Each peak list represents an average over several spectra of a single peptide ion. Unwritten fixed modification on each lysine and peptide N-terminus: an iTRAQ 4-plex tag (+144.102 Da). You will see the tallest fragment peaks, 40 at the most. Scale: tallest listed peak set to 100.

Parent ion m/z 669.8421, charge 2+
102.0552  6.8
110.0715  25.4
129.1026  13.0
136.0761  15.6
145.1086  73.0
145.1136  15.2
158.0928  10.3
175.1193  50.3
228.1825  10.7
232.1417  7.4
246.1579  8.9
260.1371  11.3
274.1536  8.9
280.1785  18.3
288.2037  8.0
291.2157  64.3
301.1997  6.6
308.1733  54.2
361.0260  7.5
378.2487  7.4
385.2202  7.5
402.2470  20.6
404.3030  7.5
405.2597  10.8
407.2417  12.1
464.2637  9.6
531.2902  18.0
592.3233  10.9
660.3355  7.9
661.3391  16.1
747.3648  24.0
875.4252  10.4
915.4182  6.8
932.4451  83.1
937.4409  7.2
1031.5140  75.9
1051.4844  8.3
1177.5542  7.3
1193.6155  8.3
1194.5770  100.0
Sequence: YVGQSEENIR
ID confidence: 99%
Not ruled out: none in contention
PTMs: only the fixed ones
Monoisotopic mass: 1337.6697 Da
Order not fixed by the main ion series: none
Peak assignments:
- y1, 175.1193
- y2, 288.2037
- y3, 402.2470
- y4, 531.2902
- y5, 660.3355
- y6, 747.3648
- y7, 875.4252
- y8, 932.4451
- y9, 1031.5140
- b1, 308.1733
- b2, 407.2417
- b3, 464.2637
- b4, 592.3233
- b7, 937.4409
- b8, 1051.4844
- y1-NH3, 158.0928
- y3-NH3, 385.2202
- y8-NH3, 915.4182
- a1, 280.1785
- imm E, 102.0552
- imm Y, 136.0761
- intact tag, 145.1086

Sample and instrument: The sample was obtained from Plasmodium falciparum. The technique used to fragment the peptides was HCD.